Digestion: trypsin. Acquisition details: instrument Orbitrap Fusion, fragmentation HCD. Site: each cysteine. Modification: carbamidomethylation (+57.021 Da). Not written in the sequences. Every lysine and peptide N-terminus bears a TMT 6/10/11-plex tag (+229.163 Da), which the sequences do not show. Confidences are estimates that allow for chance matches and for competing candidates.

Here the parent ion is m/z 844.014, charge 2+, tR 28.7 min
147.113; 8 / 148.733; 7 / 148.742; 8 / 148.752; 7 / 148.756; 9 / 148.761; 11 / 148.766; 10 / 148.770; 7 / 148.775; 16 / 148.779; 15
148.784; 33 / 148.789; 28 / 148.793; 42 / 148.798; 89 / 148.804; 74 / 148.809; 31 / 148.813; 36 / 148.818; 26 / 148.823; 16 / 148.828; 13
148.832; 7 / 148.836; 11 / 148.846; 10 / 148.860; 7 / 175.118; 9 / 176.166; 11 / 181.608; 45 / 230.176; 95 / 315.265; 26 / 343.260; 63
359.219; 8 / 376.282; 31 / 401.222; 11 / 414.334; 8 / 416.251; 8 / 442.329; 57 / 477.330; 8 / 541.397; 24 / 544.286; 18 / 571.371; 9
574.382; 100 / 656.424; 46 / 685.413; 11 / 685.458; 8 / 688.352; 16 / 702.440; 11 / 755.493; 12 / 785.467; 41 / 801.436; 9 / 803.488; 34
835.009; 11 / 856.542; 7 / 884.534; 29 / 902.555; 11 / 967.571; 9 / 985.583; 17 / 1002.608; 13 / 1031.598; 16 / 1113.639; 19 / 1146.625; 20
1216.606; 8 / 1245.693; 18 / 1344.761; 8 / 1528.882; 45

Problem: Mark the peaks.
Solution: {"376.282": "y1", "477.330": "y2", "574.382": "y3", "702.440": "y4", "803.488": "y5", "902.555": "y6", "1031.598": "y7", "1146.625": "y8", "1245.693": "y9", "1344.761": "y10", "343.260": "b1", "442.329": "b2", "541.397": "b3", "656.424": "b4", "785.467": "b5", "884.534": "b6", "985.583": "b7", "1113.639": "b8", "685.413": "y4-NH3", "967.571": "b7-H2O", "315.265": "a1", "414.334": "a2", "856.542": "a6", "835.009": "precursor-H2O^2"}

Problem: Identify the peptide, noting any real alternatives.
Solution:
- LVVDEVTQPTK: 0.99

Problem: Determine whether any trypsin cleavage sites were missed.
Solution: No, none.

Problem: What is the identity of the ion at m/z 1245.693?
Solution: The ion y9 accounts for m/z 1245.693: the last 9 residues (VDEVTQPTK), charge 1+.

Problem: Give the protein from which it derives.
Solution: Transcription termination/antitermination protein NusA (nusA, P0AFF8), residues 63 to 73.